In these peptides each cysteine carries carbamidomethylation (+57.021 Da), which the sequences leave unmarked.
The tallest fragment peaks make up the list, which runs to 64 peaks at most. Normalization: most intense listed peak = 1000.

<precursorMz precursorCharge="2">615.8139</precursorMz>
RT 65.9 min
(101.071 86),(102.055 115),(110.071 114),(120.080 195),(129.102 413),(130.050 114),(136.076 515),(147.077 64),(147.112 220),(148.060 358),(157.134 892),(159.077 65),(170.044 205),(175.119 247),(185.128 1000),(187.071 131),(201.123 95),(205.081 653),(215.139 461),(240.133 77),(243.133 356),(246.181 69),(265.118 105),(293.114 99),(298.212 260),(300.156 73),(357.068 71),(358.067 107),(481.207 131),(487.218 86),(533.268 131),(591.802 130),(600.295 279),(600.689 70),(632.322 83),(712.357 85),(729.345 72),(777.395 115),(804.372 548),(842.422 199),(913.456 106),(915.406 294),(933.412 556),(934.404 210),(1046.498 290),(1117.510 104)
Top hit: LALEGDKGELGE
Confidence: 99%
Runners-up: n/a
PTMs: none | Theoretical neutral mass: 1229.6139 Da | Matched intensity: 60% | Bond coverage: 7 of 11 | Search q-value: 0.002
Fragment ions:
(101.071 86) [unknown],(102.055 115) [immonium E],(110.071 114) [unknown],(120.080 195) [unknown],(129.102 413) [unknown],(130.050 114) [y1-18],(136.076 515) [unknown],(147.077 64) [unknown],(147.112 220) [unknown],(148.060 358) [y1],(157.134 892) [a2],(159.077 65) [unknown],(170.044 205) [unknown],(175.119 247) [unknown],(185.128 1000) [b2],(187.071 131) [y2-18],(201.123 95) [unknown],(205.081 653) [y2],(215.139 461) [int. LE-28],(240.133 77) [unknown],(243.133 356) [int. LE],(246.181 69) [unknown],(265.118 105) [unknown],(293.114 99) [unknown],(298.212 260) [b3],(300.156 73) [y3-18],(357.068 71) [unknown],(358.067 107) [unknown],(481.207 131) [unknown],(487.218 86) [unknown],(533.268 131) [unknown],(591.802 130) [unknown],(600.295 279) [unknown],(600.689 70) [unknown],(632.322 83) [y6],(712.357 85) [unknown],(729.345 72) [y7-18],(777.395 115) [unknown],(804.372 548) [y8],(842.422 199) [unknown],(913.456 106) [b9],(915.406 294) [y9-18],(933.412 556) [y9],(934.404 210) [unknown],(1046.498 290) [y10],(1117.510 104) [unknown]

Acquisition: The digesting enzyme was trypsin. Instrument used: Q Exactive HF. Fragmentation used: HCD.